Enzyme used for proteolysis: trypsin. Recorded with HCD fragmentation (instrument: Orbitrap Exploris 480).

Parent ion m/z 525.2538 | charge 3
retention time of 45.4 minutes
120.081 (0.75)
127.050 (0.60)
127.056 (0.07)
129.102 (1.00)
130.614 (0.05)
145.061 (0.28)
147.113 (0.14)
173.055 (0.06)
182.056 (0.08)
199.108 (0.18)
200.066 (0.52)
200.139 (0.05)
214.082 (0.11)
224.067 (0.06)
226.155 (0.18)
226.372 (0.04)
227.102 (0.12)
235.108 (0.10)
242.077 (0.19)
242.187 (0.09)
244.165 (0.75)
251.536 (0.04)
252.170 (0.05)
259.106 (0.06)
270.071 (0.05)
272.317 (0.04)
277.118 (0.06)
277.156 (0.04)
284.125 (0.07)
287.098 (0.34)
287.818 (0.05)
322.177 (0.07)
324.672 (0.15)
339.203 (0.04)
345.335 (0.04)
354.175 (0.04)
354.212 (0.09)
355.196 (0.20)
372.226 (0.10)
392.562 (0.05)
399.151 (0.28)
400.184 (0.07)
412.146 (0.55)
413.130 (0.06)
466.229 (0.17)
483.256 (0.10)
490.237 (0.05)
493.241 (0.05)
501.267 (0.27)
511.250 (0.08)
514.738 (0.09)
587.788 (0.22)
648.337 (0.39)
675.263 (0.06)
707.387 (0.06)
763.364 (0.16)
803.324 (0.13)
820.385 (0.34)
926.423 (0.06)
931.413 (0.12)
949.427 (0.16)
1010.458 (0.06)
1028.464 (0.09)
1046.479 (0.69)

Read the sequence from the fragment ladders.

The precursor has m/z 525.2538 and charge 3+, which gives a neutral mass of 1572.740 Da.

y series, reading in from the C-terminus, initial value water plus a proton (19.018):
y1 147.113: +128.095 = K
y2 244.165: +97.052 = P
y3 372.226: +128.061 = Q
y4 501.267: +129.041 = E
y5 648.337: +147.070 = F
y6 763.364: +115.027 = D
y7 820.385: +57.021 = G
y8 949.427: +129.042 = E
y9 1046.479: +97.052 = P
From the end of the y ladder to the whole peptide (MH+): 527.27 = unidentified residues

Beginning at a proton (1.007), read the b ions from the N-terminus:
b1 173.055: +172.048 = D with the terminal +57.02
b2 287.098: +114.043 = N
b3 400.184: +113.086 = L/I
b ion 926.423: +526.239 = unidentified residues

Joining the ladders at b 400.184 and y 1046.479: 128.09 = K

The matching sequence is (cam)-DNLKPEGDFEQPK, which has a calculated mass of 1572.742 Da. The ladders do not distinguish L from I.

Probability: 0.90
Fragment ions: 147.113: y1 | 244.165: y2 | 372.226: y3 | 501.267: y4 | 648.337: y5 | 324.672: y5++ | 763.364: y6 | 820.385: y7 | 949.427: y8 | 1046.479: y9 | 587.788: y10++ | 173.055: b1 | 287.098: b2 | 400.184: b3 | 926.423: b8 | 129.102: y1-H2O | 226.155: y2-H2O | 354.212: y3-H2O | 355.196: y3-NH3 | 483.256: y4-H2O | 931.413: y8-H2O | 1028.464: y9-H2O | 514.738: y9-H2O++ | 270.071: b2-NH3 | 511.250: b4-NH3 | 145.061: a1 | 259.106: a2 | 199.108: int(PE-CO) | 227.102: int(PE) | 242.187: int(LK) | 277.118: int(FE) | 284.125: int(PEG) | 399.151: int(PEGD) | 675.263: int(PEGDFE) | 120.081: Imm-F